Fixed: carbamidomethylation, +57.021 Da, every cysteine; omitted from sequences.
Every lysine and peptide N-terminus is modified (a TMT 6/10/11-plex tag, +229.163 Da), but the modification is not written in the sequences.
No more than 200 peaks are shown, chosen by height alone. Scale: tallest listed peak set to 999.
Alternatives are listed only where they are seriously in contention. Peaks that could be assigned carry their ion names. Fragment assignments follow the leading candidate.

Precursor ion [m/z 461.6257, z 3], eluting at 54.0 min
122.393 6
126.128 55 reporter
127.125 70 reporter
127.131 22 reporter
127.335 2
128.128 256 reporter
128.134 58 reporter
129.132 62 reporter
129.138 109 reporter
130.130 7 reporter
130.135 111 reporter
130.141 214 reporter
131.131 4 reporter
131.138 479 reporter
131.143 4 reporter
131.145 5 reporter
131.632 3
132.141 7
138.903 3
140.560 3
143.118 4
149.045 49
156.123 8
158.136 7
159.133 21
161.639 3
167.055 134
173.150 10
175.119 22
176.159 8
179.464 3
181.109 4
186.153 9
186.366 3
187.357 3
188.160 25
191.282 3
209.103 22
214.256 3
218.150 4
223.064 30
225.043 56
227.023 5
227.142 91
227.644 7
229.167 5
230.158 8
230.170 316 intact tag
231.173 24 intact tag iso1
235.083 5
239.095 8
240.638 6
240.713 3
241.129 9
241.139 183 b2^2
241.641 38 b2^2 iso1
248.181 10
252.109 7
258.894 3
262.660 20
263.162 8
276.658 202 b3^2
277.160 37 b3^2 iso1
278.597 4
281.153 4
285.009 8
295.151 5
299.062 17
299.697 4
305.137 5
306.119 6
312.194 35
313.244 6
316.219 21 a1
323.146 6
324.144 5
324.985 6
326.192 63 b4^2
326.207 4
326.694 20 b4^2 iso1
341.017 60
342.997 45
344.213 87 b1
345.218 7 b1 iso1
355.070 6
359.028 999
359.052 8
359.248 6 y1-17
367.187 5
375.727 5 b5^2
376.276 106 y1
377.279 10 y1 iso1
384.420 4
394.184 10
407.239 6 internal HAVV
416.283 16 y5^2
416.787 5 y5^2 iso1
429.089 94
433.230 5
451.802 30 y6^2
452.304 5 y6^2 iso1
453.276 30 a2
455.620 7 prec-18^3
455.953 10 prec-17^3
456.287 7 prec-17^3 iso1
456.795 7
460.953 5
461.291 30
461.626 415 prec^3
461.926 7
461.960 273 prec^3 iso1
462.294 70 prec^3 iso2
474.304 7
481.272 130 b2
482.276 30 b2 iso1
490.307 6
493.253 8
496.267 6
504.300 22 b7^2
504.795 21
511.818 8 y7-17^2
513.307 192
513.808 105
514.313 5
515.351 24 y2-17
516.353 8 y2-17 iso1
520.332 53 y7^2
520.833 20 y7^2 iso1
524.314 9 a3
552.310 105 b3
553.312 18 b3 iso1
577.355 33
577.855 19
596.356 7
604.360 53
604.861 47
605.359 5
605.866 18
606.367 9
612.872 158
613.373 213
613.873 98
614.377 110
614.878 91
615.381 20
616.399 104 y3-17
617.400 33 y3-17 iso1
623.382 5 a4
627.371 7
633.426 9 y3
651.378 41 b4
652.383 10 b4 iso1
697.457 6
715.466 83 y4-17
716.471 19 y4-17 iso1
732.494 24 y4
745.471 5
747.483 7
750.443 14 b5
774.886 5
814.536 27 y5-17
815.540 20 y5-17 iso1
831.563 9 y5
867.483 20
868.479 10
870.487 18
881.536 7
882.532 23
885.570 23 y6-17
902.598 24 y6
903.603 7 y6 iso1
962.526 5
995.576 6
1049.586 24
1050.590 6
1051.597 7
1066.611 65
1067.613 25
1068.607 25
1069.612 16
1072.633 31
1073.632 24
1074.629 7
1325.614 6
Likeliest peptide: NHAVVTRK 0.99
Elemental formula: C55[13C]8H109N17[15N]2O15
Theoretical neutral mass: 1381.8560 Da
Mass error: -0.5 ppm
Explained intensity: 54%
Cleavages seen: 6 of 7
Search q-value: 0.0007
From protein: Serotransferrin (TF, P02787)
Location: 603-610
Protein's organism: Homo sapiens

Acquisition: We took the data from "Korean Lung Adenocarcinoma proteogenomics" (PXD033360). The sample was sourced from Homo sapiens. Sample details: material: lung tissue; clinical group: never-smoker lung adenocarcinoma without EGFR or ALK alteration; extract: tryptic peptides, high-pH reversed-phase fraction, global proteome; fraction: 6. The peptides come from proteins digested with trypsin. The spectra come from Q Exactive, and fragmentation was by HCD.